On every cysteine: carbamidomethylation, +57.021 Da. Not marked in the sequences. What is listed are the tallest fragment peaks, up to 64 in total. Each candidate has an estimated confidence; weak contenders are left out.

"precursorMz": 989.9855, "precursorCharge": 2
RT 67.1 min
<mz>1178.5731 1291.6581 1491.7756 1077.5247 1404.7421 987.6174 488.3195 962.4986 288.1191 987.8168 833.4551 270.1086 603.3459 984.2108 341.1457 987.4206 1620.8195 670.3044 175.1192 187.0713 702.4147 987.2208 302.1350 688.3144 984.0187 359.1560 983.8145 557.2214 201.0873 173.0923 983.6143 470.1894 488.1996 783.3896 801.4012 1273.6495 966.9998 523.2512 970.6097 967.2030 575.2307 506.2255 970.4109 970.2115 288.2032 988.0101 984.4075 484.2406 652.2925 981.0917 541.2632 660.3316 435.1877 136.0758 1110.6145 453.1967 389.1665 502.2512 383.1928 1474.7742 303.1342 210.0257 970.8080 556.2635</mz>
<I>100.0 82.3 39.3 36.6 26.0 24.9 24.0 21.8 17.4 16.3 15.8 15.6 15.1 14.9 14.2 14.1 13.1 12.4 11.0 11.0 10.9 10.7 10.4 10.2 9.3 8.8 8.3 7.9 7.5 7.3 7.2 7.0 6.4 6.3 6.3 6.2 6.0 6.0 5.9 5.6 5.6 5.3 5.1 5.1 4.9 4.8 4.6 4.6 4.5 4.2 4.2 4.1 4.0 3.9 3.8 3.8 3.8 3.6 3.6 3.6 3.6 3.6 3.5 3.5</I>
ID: GETAESLLTDEMVDSLLR
Match confidence: 99%
Share of listed intensity explained: 72% | Bond coverage: 15 of 17 | Protein: Sll1390 protein (sll1390, P74145) | Location: 145-162 | Residues whose order the peaks leave open: G1-E2, S15-L16
Marked peaks:
173.09: internal-TA
175.12: y1
187.07: b2
201.09: internal-AE
270.11: b3-H2O
288.12: b3
288.20: y2
302.14: internal-ETA
341.15: b4-H2O
359.16: b4
389.17: internal-TAES
470.19: b5-H2O
488.20: b5
488.32: y4
557.22: b6-H2O
575.23: b6
603.35: y5
670.30: b7-H2O
688.31: b7
702.41: y6
783.39: b8-H2O
801.40: b8
833.46: y7
962.50: y8
1077.52: y9
1178.57: y10
1273.65: y11-H2O
1291.66: y11
1404.74: y12
1491.78: y13
1620.82: y14

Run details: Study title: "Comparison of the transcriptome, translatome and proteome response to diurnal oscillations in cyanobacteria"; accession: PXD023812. Sample source (organism): Synechocystis sp. PCC 6803 substr. GT-I. Sample conditions: strain: PCC 6803 substrain GT-I; material: cells; medium: BG-11; setting: turbidostat photobioreactor, artificial day-night light regime, 7% CO2. Proteins were proteolysed with trypsin. Measured on Q Exactive HF (HCD).